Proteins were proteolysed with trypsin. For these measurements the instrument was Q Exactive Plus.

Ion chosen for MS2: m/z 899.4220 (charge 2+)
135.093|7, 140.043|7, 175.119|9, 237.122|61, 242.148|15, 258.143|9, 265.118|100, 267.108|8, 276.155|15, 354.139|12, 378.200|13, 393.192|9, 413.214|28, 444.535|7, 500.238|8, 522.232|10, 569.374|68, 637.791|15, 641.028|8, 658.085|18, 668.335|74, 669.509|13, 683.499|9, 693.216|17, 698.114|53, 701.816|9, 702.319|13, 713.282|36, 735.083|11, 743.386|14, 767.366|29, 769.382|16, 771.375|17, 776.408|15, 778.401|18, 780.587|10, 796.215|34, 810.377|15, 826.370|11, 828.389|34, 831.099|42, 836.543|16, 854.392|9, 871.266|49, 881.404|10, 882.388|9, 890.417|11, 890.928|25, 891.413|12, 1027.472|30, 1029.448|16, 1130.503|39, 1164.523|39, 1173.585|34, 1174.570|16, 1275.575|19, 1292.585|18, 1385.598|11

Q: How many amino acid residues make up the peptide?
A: The peptide has 15 residues.

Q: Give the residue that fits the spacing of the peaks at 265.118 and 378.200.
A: The separation is 113.082, consistent with leucine or isoleucine (L/I) at residue mass 113.084.

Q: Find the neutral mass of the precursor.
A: Using (m/z − 1.00728) × 2, the mass is 1796.829 Da.

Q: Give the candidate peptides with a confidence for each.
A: TYLQQHEETPASHEK
How sure: 99%
Competing matches: -

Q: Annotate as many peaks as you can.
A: 265.118 (b2+), 668.335 (y6+), 237.122 (a2+), 1164.523 (y10+), 1130.503 (b9+), 1027.472 (y9+), 767.366 (y13++), 413.214 (y3+), 1292.585 (y11+), 771.375 (b6+), 769.382 (y7+), 276.155 (y2+), 242.148 (int. LQ), 637.791 (y11-H2O++), 743.386 (a6+), 378.200 (b3+), 702.319 (y12-NH3++), 354.139 (int. SHE), 890.417 (p-H2O++), 826.370 (b14++), 522.232 (int. PASHE), 881.404 (y8-NH3+), 701.816 (y12-H2O++), 258.143 (y2-H2O+), 267.108 (int. HE), 500.238 (y4+)

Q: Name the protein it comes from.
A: Protein Shroom2 (Shroom2, A2ALU4), residues 539 to 553.

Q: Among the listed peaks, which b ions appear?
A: b2, b3, b6, b9 and b14.